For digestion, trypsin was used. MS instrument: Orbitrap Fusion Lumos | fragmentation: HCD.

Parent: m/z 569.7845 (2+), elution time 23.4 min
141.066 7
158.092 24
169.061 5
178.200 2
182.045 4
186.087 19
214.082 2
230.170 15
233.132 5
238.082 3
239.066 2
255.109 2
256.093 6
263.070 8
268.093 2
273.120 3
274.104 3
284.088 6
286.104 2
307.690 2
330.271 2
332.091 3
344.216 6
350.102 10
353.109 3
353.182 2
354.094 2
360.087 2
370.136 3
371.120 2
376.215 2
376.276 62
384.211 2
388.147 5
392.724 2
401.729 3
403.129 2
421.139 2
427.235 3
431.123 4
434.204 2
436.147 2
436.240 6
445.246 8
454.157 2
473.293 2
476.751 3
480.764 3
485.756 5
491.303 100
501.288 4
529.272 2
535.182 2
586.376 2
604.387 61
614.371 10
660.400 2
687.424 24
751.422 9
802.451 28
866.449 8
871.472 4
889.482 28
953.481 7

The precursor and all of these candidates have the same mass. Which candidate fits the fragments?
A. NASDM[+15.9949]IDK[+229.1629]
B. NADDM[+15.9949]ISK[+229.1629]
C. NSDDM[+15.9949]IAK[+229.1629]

Option A. Matching the b and y ions to the spectrum gives 11 for A, 3 for B and 1 for C.

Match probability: 99%
Peaks accounted for: 158.092 is a2; 169.061 is b2-17; 186.087 is b2; 230.170 is whole tag; 255.109 is b3-18; 256.093 is b3-17; 263.070 is internal DM[+15.9949]; 273.120 is b3; 274.104 is internal ASD; 332.091 is internal SDM[+15.9949]-18; 344.216 is y4-64^2; 350.102 is internal SDM[+15.9949]; 370.136 is b4-18; 371.120 is b4-17; 376.215 is y4^2; 376.276 is y1; 388.147 is b4; 421.139 is internal ASDM[+15.9949]; 473.293 is y2-18; 491.303 is y2; 535.182 is b5; 586.376 is y3-18; 604.387 is y3; 687.424 is y4-64; 751.422 is y4; 802.451 is y5-64; 866.449 is y5; 889.482 is y6-64; 953.481 is y6